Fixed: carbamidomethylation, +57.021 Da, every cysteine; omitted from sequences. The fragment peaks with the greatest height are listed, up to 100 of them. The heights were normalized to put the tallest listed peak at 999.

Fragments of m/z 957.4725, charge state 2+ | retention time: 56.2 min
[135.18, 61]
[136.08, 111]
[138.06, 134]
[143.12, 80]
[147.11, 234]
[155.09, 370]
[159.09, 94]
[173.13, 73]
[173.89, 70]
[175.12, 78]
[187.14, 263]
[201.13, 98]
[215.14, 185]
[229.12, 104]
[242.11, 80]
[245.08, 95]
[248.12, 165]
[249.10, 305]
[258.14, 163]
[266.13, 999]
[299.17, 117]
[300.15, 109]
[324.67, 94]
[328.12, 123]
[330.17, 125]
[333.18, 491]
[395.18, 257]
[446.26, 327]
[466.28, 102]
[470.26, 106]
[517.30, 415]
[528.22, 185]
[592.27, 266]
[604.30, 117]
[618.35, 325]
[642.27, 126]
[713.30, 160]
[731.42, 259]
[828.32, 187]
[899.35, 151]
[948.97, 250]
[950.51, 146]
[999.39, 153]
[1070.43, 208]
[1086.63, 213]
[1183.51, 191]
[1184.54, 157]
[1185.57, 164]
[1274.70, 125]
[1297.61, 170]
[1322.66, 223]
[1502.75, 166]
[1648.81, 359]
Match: HQFDNADAGNLLTALGEK [99%]
Mods: none
Chemical formula: C82H128N24O29
Matched intensity: 66%
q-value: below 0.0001
Observed mass: 1912.930 Da
Order not shown by the fragments: H1-Q2, F3-D4, G9-N10, G16-E17
Ions assigned:
147.11	y1
187.14	internal-LT-CO
215.14	internal-LT
248.12	b2-H2O
249.10	b2-NH3
258.14	y2-H2O
266.13	b2
300.15	internal-LGE
333.18	y3
395.18	b3-H2O
446.26	y4
517.30	y5
528.22	b4
592.27	b11^2
618.35	y6
642.27	b5
713.30	b6
731.42	y7
828.32	b7
899.35	b8
948.97	precursor-NH3^2
1070.43	b10
1086.63	y11
1183.51	b11
1648.81	y16

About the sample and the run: Proteins were proteolysed with trypsin. Note that fragmentation was by HCD.